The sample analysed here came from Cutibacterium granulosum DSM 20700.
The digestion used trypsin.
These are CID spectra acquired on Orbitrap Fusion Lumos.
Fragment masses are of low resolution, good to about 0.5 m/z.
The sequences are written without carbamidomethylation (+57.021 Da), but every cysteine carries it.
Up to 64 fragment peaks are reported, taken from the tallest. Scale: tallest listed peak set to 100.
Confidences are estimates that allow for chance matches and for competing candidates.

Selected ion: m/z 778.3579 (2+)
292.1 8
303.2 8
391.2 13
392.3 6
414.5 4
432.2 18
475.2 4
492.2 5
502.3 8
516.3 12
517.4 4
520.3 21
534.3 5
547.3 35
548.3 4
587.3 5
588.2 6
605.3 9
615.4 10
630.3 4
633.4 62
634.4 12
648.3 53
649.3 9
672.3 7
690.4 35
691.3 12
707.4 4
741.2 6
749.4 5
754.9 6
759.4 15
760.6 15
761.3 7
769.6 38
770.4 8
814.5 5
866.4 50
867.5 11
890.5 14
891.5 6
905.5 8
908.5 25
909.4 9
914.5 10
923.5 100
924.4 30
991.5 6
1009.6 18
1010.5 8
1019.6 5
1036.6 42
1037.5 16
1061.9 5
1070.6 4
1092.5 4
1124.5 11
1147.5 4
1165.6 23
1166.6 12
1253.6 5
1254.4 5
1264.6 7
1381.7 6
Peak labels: 303.2 (y2 +QR); 432.2 (y3 +E); 547.3 (y4 +D); 648.3 (y5 +T); 866.4 (y7 +SM); 923.5 (y8 +G); 1036.6 (y9 +L); 1165.6 (y10 +E); 1264.6 (y11 +V); 292.1 (b3 +GAY); 391.2 (b4 +V); 520.3 (b5 +E); 633.4 (b6 +L); 690.4 (b7 +G); 908.5 (b9 +SM); 1009.6 (b10 +T); 1124.5 (b11 +D); 1253.6 (b12 +E); 1381.7 (b13 +Q); 630.3 (y5-H2O); 905.5 (y8-H2O); 1019.6 (y9-NH3); 1147.5 (y10-H2O); 502.3 (b5-H2O); 615.4 (b6-H2O); 672.3 (b7-H2O); 759.4 (b8-H2O); 890.5 (b9-H2O); 991.5 (b10-H2O); 492.2 (a5); 605.3 (a6); 749.4 (a8); 769.6 (p-H2O 2+); 548.3 (y4 M+1); 634.4 (b6 M+1); 649.3 (y5 M+1); 691.3 (b7 M+1); 867.5 (y7 M+1); 909.4 (b9 M+1); 924.4 (y8 M+1); 1010.5 (b10 M+1); 1037.5 (y9 M+1); 1166.6 (y10 M+1); 1254.4 (b12 M+1)
Proposed peptides:
1. GAYVELGSMTDEQR [near certain]
PTMs: none; Molecular formula: C64H102N18O25S; Theoretical neutral mass: 1554.6984 Da; Share of listed intensity explained: 87%